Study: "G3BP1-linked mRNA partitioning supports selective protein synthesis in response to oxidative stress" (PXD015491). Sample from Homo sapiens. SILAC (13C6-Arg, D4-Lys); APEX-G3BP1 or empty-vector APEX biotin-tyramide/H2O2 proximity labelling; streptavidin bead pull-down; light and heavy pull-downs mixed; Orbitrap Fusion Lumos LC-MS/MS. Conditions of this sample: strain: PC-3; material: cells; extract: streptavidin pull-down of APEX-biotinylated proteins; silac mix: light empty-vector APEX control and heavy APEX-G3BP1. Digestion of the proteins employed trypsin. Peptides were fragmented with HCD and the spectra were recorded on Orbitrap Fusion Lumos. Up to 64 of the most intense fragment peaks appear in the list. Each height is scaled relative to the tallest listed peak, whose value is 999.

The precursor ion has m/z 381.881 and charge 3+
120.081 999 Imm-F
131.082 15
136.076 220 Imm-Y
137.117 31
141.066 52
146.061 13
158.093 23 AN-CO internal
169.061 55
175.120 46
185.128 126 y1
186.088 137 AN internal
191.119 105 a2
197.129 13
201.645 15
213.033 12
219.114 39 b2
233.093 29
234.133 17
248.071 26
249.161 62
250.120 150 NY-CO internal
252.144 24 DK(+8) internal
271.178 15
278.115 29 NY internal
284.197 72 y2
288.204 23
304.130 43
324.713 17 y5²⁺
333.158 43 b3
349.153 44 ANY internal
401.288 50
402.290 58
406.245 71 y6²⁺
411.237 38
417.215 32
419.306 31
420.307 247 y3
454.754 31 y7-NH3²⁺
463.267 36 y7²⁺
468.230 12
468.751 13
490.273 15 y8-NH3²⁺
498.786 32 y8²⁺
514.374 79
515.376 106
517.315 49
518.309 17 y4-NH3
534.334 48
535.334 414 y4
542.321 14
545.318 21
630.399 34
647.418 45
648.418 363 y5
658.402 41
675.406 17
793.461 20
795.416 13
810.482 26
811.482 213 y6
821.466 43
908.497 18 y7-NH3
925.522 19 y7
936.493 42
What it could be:
1) FANYIDK(+8)VR(+10) (confidence 99%)
Modified residues: a heavy SILAC label on K7 and a heavy SILAC label on R9
Formula: C40[13C]12H80N8[15N]6O14
Monoisotopic mass: 1142.6203 Da
Matched intensity: 73%
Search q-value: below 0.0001
Protein match: Vimentin (VIM, P08670)
Position in protein: 114-122